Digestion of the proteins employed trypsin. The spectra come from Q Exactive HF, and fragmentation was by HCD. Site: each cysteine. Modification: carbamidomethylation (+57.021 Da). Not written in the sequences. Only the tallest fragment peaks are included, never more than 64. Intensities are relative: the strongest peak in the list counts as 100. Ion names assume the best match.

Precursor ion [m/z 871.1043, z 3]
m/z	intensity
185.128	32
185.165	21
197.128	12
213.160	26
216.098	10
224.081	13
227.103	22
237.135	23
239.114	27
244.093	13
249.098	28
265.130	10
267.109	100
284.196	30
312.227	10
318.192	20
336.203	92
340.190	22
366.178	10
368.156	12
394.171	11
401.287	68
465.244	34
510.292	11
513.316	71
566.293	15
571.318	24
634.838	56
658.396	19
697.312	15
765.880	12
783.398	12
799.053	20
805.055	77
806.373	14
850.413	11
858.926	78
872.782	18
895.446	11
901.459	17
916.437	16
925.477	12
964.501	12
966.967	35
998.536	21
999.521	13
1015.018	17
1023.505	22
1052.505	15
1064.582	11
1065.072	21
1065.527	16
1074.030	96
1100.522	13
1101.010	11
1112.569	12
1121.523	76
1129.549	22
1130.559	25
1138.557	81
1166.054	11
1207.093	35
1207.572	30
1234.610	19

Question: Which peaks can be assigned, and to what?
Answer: internal HE at 267.109; y18(2+) at 1074.030; b3 at 336.203; y19(2+) at 1138.557; y14(2+) at 858.926; y20(3+) at 805.055; y3 at 401.287; y11(2+) at 634.838; y16(2+) at 966.967; y20(2+) at 1207.093; b4 at 465.244; internal HE-H2O at 249.098; internal HE-CO at 239.114; internal VH at 237.135; y19-H2O(2+) at 1129.549; y17(2+) at 1023.505; b6(2+) at 340.190; y9 at 998.536; b3-H2O at 318.192; y6 at 658.396; y8 at 901.459; y15(2+) at 916.437; y18-NH3(2+) at 1065.527; b5 at 566.293; internal NE at 244.093; internal HET at 368.156; y10 at 1112.569; y13(2+) at 765.880; y14-NH3(2+) at 850.413; b8 at 895.446; internal NE-CO at 216.098; internal VHE at 366.178

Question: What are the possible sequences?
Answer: VVHETLTDWFDRNPNEAADIIR (prob. 0.99)